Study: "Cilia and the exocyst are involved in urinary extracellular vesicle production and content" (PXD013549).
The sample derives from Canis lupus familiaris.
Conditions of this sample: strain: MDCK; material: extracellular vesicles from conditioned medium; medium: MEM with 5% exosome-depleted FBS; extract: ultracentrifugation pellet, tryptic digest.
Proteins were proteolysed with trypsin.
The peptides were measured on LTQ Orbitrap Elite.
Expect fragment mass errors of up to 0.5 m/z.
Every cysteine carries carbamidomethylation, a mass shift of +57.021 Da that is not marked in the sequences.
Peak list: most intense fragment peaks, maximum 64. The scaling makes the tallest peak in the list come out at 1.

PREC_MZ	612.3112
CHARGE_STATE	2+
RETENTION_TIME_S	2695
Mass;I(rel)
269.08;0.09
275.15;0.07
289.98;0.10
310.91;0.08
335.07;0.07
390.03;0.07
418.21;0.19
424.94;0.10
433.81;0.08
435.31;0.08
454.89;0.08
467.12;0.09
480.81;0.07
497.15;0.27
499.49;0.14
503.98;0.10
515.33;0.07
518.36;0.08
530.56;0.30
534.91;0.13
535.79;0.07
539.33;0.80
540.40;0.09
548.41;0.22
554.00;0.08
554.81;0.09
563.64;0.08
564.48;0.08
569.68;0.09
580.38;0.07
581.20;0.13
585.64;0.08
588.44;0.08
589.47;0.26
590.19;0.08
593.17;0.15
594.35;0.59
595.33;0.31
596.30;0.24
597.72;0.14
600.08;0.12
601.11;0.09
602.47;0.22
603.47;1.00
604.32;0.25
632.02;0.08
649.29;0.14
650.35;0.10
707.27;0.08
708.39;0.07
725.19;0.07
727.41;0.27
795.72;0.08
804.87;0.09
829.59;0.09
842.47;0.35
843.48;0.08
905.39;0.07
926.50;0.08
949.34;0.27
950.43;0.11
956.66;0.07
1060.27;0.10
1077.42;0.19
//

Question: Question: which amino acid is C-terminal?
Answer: Lysine [K].

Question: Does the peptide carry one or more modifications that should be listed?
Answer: None to report.

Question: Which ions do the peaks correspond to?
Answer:
275.15 y2
499.49 y4
727.41 y6
842.47 y7
269.08 b3
497.15 b5
725.19 b7
949.34 b9
1077.42 b10
539.33 b10^2
593.17 b6-18
707.27 b7-18
603.47 parent-18^2
843.48 y7 iso1
950.43 b9 iso1

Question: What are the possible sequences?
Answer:
1. PGNLDNNSHKK: 99%